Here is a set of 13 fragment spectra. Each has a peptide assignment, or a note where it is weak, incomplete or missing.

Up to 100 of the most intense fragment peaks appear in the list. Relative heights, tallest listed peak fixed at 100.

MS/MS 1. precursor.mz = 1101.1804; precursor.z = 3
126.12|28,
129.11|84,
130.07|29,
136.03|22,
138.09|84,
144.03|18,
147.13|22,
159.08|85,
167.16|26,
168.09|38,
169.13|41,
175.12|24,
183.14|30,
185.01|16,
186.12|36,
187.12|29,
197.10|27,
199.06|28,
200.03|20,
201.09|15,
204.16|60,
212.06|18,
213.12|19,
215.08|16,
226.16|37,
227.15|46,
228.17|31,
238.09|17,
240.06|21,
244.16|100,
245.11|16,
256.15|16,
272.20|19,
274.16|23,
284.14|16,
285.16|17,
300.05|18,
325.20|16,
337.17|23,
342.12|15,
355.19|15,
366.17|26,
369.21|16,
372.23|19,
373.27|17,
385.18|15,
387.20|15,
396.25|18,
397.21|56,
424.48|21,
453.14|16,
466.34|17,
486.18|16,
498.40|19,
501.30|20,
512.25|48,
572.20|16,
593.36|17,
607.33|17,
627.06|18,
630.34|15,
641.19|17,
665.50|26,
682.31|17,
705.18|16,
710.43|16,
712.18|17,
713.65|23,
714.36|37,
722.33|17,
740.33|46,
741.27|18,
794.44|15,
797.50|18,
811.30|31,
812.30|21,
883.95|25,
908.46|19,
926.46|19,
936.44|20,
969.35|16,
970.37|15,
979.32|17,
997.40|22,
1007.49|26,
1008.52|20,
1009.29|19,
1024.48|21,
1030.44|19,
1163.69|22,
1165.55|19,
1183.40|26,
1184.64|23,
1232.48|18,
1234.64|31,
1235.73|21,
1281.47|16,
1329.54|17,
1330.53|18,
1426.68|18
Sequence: no confident match
Measured neutral mass: 3300.519 Da

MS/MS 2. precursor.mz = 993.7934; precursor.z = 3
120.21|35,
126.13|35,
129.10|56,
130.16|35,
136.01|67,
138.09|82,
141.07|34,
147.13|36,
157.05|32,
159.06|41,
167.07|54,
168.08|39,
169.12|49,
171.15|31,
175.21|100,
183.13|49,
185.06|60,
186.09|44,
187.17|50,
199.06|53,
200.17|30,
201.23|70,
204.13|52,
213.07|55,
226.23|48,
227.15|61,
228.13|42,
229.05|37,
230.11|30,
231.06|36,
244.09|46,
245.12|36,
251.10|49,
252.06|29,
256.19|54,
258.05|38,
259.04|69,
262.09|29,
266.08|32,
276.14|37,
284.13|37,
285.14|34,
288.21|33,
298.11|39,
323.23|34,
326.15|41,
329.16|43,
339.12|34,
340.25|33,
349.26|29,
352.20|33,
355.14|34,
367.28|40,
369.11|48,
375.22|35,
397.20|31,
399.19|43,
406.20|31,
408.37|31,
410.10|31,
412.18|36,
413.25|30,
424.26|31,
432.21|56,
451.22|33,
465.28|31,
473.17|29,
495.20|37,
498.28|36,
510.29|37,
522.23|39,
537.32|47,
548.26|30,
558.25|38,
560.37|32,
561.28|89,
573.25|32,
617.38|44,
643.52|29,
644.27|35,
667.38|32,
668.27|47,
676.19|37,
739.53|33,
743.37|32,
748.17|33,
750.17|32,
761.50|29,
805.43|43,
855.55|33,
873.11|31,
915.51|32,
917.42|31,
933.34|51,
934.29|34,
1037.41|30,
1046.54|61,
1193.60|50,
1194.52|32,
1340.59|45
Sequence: no peptide assigned
Measured neutral mass: 2978.358 Da

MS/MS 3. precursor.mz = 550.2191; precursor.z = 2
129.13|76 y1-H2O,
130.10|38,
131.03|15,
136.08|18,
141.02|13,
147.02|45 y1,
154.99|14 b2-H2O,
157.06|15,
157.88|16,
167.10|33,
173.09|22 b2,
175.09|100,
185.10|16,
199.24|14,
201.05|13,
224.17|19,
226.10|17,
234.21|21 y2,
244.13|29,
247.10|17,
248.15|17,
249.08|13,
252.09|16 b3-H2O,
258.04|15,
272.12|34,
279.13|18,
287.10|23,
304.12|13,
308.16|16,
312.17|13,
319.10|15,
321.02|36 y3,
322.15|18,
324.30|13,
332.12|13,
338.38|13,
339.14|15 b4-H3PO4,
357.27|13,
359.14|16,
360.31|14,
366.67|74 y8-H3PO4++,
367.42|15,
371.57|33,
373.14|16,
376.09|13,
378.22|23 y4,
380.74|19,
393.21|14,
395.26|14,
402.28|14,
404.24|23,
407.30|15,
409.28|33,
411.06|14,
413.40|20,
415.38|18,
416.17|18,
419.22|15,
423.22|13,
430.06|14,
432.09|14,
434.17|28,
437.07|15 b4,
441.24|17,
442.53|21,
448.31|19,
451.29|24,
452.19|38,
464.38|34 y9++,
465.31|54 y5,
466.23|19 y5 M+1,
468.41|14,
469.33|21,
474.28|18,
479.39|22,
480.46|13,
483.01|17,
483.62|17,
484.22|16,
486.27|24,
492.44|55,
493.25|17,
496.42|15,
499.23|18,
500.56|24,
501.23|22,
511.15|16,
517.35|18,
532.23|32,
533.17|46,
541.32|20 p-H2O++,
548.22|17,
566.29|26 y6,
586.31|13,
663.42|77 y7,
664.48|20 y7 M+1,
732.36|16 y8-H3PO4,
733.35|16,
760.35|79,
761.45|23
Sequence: DGPS(ph)PTSGSSK, 99%
PTMs: phosphorylation on S4; Chemical formula: C40H67N12O22P; Explained intensity: 27%; Measured neutral mass: 1098.424 Da

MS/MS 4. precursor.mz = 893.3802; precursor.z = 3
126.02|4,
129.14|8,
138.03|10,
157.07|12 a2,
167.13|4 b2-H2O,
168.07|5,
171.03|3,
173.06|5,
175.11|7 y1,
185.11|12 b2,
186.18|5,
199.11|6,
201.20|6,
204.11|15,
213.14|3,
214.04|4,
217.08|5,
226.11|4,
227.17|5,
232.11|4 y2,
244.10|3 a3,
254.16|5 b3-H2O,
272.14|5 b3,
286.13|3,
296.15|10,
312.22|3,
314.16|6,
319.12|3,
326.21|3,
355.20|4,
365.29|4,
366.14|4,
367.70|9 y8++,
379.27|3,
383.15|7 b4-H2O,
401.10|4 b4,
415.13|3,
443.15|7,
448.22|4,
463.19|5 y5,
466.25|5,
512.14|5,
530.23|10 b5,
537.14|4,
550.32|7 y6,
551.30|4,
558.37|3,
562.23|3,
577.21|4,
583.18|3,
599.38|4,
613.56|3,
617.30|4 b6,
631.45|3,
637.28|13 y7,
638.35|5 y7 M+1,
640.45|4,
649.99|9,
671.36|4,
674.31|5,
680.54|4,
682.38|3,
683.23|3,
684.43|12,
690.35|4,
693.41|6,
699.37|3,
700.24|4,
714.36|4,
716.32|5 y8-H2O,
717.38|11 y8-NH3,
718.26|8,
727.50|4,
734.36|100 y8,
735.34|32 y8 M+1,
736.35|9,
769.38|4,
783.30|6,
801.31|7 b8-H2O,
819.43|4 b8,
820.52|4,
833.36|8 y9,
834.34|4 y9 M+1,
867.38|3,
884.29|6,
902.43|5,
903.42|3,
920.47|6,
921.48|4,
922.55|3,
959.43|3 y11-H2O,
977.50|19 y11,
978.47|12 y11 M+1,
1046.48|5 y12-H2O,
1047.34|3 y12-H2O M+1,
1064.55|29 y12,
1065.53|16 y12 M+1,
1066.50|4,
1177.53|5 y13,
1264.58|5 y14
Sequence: SPSEESTTTTS(ph)PESISGSVPSSGSSGR, 45%; else SPSEESTTT(ph)TSPESISGSVPSSGSSGR, 20%; else SPSEESTTTT(ph)SPESISGSVPSSGSSGR, 15%; else SPSEESTT(ph)TTSPESISGSVPSSGSSGR, 10%
Measured neutral mass: 2677.119 Da

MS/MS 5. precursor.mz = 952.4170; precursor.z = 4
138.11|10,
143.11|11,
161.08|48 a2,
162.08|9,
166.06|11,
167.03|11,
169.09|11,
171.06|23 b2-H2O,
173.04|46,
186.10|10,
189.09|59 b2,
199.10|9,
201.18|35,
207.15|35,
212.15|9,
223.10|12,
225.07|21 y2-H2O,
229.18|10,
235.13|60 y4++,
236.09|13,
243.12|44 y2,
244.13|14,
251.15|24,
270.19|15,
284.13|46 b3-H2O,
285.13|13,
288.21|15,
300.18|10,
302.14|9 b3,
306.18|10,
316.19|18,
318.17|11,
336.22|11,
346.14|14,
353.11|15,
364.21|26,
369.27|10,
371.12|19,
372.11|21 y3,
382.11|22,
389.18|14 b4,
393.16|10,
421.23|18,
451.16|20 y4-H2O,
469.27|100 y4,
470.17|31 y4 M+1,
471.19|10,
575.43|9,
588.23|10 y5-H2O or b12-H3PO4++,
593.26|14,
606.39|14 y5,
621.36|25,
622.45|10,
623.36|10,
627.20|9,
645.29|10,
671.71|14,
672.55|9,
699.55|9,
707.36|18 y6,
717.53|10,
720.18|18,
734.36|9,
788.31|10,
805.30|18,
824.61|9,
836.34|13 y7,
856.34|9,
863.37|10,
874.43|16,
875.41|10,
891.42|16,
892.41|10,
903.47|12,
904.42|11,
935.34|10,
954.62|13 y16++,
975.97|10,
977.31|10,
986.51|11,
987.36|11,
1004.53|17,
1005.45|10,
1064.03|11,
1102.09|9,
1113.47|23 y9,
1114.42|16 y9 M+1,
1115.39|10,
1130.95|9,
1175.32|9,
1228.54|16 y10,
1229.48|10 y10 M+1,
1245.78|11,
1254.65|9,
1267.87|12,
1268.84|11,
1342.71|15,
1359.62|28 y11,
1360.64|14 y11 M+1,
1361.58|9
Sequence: TSLSLDAPHPSS(ph)PNSDNVGQLHIMDYNETHPEHS, 65%; else TSLSLDAPHPS(ph)SPNSDNVGQLHIMDYNETHPEHS, 25%
Measured neutral mass: 3805.639 Da

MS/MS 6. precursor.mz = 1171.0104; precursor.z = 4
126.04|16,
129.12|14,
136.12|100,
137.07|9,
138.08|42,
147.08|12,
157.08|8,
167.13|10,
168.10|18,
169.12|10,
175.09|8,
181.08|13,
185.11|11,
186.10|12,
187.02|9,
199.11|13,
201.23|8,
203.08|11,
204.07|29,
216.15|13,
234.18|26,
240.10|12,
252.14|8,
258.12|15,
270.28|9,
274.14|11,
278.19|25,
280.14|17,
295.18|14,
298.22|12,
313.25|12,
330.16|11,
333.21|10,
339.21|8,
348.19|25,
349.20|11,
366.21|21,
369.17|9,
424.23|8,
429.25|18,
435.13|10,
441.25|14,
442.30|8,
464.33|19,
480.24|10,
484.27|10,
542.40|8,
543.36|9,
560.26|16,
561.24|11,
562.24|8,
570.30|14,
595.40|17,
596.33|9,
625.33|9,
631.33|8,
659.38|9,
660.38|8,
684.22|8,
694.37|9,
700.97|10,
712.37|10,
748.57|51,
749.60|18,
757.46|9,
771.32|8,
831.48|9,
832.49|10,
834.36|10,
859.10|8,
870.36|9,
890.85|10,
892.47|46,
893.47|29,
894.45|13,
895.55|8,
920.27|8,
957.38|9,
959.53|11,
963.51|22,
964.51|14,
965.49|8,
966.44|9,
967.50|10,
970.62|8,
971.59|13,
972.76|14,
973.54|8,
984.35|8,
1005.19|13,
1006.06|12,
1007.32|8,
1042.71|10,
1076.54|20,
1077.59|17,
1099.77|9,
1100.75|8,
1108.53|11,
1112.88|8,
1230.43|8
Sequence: no reliable match
Measured neutral mass: 4680.012 Da

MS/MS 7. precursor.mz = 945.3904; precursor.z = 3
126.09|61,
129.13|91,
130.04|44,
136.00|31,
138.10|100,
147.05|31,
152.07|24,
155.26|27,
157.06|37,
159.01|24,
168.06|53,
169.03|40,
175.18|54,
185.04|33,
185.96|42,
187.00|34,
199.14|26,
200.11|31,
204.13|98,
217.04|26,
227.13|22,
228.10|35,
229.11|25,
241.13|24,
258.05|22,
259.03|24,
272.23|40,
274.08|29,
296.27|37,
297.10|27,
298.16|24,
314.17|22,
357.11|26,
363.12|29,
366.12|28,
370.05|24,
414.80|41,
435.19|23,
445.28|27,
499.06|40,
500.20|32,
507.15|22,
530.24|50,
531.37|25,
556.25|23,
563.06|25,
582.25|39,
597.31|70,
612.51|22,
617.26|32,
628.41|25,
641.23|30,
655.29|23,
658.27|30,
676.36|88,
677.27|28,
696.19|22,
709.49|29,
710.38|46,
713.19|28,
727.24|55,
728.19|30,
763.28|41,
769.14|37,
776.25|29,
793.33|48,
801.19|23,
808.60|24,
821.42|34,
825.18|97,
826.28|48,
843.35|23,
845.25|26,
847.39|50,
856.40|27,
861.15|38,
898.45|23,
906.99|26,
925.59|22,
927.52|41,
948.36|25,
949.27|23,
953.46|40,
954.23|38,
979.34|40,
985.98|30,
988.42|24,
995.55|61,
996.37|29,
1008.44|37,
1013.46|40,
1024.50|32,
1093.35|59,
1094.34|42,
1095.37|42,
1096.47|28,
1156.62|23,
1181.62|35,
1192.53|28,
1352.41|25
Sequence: no peptide assigned
Measured neutral mass: 2833.149 Da

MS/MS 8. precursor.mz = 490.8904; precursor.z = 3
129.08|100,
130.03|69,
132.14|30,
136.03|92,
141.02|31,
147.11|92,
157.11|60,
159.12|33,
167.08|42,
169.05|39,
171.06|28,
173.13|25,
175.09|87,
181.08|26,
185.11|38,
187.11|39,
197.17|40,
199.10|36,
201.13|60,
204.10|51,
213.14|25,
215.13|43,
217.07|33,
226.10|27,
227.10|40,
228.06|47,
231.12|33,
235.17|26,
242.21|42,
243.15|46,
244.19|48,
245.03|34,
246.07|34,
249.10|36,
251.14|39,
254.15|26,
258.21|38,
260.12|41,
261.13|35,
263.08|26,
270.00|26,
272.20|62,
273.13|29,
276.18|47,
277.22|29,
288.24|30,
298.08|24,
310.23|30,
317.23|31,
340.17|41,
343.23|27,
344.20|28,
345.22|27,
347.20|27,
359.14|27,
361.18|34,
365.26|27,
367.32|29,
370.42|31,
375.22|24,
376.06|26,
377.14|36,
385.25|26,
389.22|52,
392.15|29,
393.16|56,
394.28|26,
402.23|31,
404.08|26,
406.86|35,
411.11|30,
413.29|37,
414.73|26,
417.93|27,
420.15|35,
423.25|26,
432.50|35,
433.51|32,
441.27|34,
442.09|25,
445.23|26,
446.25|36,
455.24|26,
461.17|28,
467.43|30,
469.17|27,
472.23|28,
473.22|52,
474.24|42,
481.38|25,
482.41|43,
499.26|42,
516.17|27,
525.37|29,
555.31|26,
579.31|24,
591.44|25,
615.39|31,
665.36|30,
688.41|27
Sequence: no reliable match
Measured neutral mass: 1469.649 Da

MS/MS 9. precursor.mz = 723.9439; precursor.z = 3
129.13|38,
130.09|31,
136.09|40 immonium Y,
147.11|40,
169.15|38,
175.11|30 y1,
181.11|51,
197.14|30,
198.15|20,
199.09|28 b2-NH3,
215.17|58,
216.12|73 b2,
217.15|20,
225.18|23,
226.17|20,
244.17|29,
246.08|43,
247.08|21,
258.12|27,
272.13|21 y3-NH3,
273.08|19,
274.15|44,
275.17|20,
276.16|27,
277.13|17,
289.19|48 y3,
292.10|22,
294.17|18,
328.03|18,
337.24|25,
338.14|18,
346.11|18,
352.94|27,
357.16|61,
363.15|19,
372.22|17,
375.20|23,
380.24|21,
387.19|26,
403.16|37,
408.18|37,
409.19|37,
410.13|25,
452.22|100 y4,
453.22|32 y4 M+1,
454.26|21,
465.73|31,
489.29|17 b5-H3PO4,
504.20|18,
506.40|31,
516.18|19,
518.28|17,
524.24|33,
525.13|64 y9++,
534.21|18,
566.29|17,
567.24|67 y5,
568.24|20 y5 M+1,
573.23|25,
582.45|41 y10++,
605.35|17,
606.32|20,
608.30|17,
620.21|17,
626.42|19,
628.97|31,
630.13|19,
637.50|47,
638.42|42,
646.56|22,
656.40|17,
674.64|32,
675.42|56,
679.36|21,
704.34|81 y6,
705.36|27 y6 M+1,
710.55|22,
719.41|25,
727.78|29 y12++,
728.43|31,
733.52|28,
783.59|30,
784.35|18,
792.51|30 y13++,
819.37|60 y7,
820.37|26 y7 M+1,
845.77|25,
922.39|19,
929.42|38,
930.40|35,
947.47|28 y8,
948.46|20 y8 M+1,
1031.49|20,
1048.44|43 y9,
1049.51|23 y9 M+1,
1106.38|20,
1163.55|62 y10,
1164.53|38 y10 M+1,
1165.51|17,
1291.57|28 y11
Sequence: SQGS(ph)FEYQDTQDHDYGGR, 99%
PTMs: phosphorylation on S4; Chemical formula: C87H121N26O38P; Explained intensity: 35%; Measured neutral mass: 2168.810 Da

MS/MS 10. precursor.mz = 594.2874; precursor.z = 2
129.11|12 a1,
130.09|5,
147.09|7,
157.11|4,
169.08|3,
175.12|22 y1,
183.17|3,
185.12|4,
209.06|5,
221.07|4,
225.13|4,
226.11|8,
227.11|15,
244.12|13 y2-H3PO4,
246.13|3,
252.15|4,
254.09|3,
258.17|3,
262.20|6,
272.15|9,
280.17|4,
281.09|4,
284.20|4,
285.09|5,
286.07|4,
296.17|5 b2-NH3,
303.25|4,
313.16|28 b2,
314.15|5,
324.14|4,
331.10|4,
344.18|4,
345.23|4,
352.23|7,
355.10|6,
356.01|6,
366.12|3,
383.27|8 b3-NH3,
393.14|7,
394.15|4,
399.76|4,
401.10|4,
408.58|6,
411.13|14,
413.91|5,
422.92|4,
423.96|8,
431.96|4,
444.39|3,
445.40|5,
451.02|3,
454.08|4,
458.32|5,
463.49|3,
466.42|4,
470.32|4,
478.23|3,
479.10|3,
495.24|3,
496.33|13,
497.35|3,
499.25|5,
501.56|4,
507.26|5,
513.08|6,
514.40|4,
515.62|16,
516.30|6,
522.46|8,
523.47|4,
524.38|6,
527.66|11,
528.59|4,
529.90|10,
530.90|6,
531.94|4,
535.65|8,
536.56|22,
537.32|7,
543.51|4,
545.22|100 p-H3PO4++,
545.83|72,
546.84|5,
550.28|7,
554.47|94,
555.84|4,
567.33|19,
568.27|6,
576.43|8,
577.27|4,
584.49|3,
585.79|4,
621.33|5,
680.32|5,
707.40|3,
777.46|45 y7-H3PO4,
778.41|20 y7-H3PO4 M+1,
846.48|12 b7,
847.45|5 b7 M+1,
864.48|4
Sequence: RRSYPSVS(ph)R, 35%; else RRSYPS(ph)VSR, 25%; else RRS(ph)YPSVSR, 25%; else RRSY(ph)PSVSR, 10%
Measured neutral mass: 1186.560 Da

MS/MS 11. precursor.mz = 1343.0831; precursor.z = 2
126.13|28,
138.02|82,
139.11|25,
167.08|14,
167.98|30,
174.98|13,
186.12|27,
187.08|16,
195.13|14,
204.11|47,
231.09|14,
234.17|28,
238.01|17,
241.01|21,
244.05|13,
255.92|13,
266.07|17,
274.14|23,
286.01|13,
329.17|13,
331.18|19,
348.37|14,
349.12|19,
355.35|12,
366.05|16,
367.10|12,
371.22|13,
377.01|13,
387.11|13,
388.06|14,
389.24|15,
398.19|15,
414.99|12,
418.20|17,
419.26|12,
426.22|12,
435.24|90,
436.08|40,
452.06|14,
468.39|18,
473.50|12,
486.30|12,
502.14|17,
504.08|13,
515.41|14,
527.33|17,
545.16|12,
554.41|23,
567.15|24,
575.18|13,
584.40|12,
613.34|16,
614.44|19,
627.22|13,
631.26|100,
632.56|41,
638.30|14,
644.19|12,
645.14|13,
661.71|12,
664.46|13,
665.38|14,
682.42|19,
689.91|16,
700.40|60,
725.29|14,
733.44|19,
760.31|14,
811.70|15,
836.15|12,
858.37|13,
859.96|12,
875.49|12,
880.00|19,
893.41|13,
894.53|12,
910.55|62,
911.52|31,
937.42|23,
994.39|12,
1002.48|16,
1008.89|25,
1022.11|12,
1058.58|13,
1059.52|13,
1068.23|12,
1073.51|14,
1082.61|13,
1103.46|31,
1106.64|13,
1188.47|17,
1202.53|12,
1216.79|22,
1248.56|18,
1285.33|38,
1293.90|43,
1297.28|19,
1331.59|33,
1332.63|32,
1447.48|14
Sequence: unidentified
Measured neutral mass: 2684.152 Da

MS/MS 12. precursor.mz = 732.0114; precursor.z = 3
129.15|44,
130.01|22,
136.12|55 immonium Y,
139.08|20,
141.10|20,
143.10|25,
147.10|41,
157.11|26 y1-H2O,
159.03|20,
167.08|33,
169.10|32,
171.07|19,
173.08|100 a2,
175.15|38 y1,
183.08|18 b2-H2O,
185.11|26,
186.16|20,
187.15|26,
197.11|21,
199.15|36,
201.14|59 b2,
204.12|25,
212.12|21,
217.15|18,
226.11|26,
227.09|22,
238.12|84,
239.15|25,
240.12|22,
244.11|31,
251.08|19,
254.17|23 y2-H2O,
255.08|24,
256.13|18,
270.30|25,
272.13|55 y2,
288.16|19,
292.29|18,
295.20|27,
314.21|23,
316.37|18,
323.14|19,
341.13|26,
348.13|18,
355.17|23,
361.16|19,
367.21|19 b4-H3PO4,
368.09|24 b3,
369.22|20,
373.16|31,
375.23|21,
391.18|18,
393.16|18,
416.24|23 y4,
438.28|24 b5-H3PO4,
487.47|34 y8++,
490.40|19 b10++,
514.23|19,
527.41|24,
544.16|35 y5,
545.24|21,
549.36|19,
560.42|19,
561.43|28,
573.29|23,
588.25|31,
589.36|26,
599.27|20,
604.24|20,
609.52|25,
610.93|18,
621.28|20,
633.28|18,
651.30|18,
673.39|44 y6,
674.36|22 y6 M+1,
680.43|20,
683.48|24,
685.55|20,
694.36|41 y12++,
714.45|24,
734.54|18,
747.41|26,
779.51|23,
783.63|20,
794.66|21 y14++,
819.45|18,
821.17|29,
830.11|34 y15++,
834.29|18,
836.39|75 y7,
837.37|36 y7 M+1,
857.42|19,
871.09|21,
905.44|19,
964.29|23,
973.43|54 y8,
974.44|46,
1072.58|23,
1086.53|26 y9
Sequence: SLS(ph)PAATVTAELHYEQGSPR, 40%; else SLSPAAT(ph)VTAELHYEQGSPR, 40%; else SLSPAATVT(ph)AELHYEQGSPR, 20%
Measured neutral mass: 2193.012 Da

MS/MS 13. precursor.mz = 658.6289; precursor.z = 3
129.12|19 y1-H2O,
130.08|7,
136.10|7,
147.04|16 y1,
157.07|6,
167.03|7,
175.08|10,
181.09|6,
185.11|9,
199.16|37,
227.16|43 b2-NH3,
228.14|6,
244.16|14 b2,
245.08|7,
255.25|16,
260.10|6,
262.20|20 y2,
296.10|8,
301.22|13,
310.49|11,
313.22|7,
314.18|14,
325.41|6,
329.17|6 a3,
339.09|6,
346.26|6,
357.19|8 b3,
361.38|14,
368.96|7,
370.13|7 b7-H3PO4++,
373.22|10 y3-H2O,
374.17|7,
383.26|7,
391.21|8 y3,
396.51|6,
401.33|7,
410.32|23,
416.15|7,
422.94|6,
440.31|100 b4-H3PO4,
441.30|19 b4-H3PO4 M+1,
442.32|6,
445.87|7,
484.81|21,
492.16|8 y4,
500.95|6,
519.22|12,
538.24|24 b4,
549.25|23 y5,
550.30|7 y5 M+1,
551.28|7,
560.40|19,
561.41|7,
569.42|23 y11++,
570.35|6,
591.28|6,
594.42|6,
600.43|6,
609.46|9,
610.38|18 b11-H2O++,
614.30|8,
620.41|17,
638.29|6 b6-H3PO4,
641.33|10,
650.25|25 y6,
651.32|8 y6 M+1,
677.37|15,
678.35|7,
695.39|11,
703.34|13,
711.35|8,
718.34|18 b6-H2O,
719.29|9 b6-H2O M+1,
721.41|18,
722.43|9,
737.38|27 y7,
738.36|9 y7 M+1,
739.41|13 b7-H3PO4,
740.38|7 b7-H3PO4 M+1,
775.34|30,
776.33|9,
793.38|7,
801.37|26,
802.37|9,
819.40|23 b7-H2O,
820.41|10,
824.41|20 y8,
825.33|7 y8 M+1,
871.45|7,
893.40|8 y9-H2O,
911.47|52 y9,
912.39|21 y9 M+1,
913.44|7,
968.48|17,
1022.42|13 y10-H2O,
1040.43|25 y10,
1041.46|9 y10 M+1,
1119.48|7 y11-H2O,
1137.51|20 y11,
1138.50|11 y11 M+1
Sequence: SRLT(ph)PTTPESSSTGTEDK, 85%; else SRLTPTT(ph)PESSSTGTEDK, 5%; else SRLTPT(ph)TPESSSTGTEDK, 5%
PTMs: phosphorylation on T4; Chemical formula: C76H129N22O37P; Explained intensity: 53%; Measured neutral mass: 1972.865 Da

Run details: In terms of species, the sample is from Mus musculus. Acquisition was done on Orbitrap Fusion Lumos. MS2 resolution: low (0.5 m/z tolerance).